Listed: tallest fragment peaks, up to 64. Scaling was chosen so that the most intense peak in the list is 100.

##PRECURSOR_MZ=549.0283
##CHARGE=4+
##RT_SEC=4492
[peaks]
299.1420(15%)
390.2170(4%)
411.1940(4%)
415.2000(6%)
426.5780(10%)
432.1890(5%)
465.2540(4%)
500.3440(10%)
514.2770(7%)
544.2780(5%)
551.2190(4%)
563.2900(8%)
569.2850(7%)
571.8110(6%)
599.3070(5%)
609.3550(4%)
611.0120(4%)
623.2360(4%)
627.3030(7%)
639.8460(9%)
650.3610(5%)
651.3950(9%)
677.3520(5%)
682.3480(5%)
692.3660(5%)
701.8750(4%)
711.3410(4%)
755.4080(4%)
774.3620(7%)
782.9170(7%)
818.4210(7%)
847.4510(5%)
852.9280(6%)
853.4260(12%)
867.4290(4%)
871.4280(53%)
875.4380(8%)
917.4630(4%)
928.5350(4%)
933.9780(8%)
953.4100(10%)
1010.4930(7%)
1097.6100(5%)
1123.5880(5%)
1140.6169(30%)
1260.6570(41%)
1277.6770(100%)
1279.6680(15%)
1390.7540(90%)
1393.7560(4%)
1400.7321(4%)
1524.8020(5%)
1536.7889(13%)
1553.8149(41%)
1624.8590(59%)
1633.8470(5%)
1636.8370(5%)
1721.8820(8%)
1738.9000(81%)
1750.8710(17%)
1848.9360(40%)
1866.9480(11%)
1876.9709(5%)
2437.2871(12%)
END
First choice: YYQNAYLHLRPFYSTTR - 0.99
PTMs: none; Elemental formula: C103H145N27O27; Matched intensity: 71%; Backbone bonds with an ion: 11 of 16; Protein's organism: Homo sapiens
Assigned peaks:
mz,ion
299.1420,a2
514.2770,y8^2+
551.2190,b4-H2O
623.2360,b5-NH3
627.3030,y5
677.3520,y16^3+
853.4260,y7-H2O
871.4280,y7
933.9780,y15^2+
1010.4930,y8-NH3
1123.5880,y9-NH3
1140.6169,y9
1260.6570,y10-NH3
1277.6770,y10
1390.7540,y11
1536.7889,y12-NH3
1553.8149,y12
1624.8590,y13
1721.8820,y14-NH3
1738.9000,y14
1848.9360,y15-H2O
1866.9480,y15

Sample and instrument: Organism(s): Homo sapiens. The study examines protein persulfidation and total proteome changes in esophageal epithelium across healthy squamous, reflux-exposed (GERD) and metaplastic (Barrett's esophagus) tissue from patients. Experimental models altering hydrogen sulfide levels are also used. Experimental condition: material: esophageal biopsy. Digested with trypsin. The experiment used timsTOF Pro 2 as its mass spectrometer.